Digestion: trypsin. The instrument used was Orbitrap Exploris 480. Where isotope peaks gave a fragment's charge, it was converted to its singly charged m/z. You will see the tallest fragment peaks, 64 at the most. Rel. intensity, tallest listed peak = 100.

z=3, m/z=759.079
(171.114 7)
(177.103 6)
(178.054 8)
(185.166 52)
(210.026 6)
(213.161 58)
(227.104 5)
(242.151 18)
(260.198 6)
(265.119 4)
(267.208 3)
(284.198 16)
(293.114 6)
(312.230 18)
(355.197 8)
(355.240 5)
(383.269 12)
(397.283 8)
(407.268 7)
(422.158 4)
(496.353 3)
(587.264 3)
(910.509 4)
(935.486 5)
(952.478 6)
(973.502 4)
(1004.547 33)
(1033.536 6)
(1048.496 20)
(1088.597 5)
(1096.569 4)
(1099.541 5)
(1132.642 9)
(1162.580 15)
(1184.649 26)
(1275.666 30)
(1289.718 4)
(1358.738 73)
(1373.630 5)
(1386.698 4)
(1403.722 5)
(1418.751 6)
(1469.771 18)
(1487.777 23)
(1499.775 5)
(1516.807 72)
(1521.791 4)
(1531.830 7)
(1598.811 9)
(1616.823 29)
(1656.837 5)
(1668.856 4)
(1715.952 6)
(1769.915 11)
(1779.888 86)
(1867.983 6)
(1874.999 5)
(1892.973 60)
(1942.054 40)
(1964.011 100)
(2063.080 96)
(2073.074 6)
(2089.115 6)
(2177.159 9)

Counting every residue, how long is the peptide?
Number of residues: 20.

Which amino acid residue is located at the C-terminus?
Lysine [K].

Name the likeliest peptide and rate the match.
VLVALYEEPEKPNSALDFLK - 0.99

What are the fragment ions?
260.198 -> y2+; 407.268 -> y3+; 1004.547 -> y9+; 1132.642 -> y10+; 1358.738 -> y12+; 1487.777 -> y13+; 1616.823 -> y14+; 1779.888 -> y15+; 1892.973 -> y16+; 1964.011 -> y17+; 2063.080 -> y18+; 213.161 -> b2+; 312.230 -> b3+; 383.269 -> b4+; 496.353 -> b5+; 1469.771 -> y13-H2O+; 1598.811 -> y14-H2O+; 973.502 -> y17-H2O++; 185.166 -> a2+; 171.114 -> VA internal; 227.104 -> EP internal; 265.119 -> YE-CO internal; 284.198 -> LVA internal; 293.114 -> YE internal; 355.197 -> PEK internal; 397.283 -> LVAL internal; 422.158 -> YEE internal